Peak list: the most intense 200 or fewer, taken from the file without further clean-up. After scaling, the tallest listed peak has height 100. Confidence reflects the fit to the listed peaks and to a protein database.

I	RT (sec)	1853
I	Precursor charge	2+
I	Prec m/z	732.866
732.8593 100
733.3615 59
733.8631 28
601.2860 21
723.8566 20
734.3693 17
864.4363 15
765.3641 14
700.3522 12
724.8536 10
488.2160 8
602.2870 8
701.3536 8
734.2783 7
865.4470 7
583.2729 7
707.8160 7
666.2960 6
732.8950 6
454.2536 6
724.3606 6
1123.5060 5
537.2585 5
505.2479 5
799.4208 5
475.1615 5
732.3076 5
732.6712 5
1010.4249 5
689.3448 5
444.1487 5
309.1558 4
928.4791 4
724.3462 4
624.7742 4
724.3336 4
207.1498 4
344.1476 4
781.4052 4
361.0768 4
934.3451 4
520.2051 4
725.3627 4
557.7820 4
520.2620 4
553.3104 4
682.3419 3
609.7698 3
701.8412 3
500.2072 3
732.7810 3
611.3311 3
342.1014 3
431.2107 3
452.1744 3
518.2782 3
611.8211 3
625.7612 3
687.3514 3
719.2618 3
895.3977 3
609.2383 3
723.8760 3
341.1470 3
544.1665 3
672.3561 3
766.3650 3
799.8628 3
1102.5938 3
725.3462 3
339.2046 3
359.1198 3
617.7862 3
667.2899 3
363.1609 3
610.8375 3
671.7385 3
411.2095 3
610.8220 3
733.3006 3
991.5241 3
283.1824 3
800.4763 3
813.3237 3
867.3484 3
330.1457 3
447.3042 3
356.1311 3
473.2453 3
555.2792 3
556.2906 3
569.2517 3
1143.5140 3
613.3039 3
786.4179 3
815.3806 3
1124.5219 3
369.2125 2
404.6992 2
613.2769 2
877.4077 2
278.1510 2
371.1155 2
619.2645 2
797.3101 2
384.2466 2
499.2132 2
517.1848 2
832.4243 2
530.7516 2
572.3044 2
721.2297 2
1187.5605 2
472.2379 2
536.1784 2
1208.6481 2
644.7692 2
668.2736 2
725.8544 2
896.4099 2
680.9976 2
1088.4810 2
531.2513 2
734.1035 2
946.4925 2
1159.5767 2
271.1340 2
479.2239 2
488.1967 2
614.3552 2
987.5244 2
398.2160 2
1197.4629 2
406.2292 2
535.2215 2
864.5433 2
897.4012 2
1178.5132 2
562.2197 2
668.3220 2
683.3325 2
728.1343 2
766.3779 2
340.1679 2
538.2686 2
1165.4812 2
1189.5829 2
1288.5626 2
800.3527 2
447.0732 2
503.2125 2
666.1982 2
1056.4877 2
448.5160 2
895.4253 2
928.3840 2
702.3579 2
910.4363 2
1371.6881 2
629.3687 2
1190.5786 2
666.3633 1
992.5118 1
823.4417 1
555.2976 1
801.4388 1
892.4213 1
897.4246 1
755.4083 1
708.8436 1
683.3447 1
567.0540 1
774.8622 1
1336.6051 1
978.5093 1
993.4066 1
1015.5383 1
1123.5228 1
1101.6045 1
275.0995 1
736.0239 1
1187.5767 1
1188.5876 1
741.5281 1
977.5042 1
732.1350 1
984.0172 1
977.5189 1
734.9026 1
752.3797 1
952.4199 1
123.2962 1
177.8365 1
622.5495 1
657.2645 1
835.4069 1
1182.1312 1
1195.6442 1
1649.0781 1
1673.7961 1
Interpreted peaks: y(2) +MK (278.15); y(4) +C[Carbamidomethyl]V (537.26); y(5) +E (666.30); y(6) +V (765.36); y(7) +V (864.44); y(8) +L (977.52); y(9)^2+ +K (553.31); y(10)^2+ +D (610.82); b(4) (488.20); b(5) +L (601.29); b(6) +V (700.35); b(7) +V (799.42); b(9) +EC[Carbamidomethyl] (1088.48); b(10) +V (1187.56); b(5)-H2O (583.27); b(6)-H2O (682.34); b(6)-NH3 (683.33); b(7)-H2O (781.41); a(6) (672.36); precursor-H2O^2+ (723.86); precursor-NH3^2+ (724.35); precursor^2+ (732.86); int(DDKL) (472.24); int(VVEC[Carbamidomethyl]) (488.22); b(5) isotope (602.29); b(6)-H2O isotope (683.34); b(6) isotope (701.35); b(6) 2nd isotope (702.36); precursor^2+ isotope (733.36); precursor^2+ 2nd isotope (733.86); precursor^2+ 3rd isotope (734.37); y(6) isotope (766.37); y(7) isotope (865.45)
Potential peptides:
  EDDKLVVEC[Carbamidomethyl]VMK (0.90)
Modifications: carbamidomethylation on C9
Molecular formula: C61H105N15O22S2
Theoretical neutral mass: 1463.7000 Da
Intensity explained: 48%
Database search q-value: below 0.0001
From protein: Fatty acid-binding protein, adipocyte (FABP4, P15090)
Species: Homo sapiens
Observed mass: 1463.717 Da
Residues whose order the peaks leave open: E1-D2, M11-K12

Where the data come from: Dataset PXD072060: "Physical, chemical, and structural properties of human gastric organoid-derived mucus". Species in the dataset: Homo sapiens and Sus scrofa domesticus. Enzyme: trypsin. Data were collected on Bruker Daltonics timsTOF series.